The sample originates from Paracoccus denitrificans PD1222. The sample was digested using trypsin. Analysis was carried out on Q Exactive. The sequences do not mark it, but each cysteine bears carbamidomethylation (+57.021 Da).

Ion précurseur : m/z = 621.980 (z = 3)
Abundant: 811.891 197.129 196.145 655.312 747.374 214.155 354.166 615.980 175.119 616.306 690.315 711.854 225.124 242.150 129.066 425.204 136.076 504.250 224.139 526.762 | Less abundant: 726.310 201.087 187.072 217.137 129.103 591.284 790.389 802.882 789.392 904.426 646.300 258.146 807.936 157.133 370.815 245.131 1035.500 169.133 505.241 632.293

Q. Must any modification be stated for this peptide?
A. Modifications to report: none.

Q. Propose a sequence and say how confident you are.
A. QIEAIQELGRPYCMR (prob. 0.99)

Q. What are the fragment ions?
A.
175.119  y1
726.310  y5
526.762  y8^2
591.284  y9^2
655.312  y10^2
711.854  y11^2
747.374  y12^2
811.891  y13^2
242.150  b2
1035.500  y8-NH3
646.300  y10-H2O^2
802.882  y13-H2O^2
224.139  b2-H2O
225.124  b2-NH3
354.166  b3-NH3
425.204  b4-NH3
214.155  a2
615.980  precursor-H2O^3
616.306  precursor-NH3^3
201.087  int(EA)
136.076  immonium Y

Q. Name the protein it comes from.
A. Uncharacterized protein (Pden_0444, A1AZ64), residues 125 to 139.

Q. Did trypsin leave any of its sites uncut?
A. None present.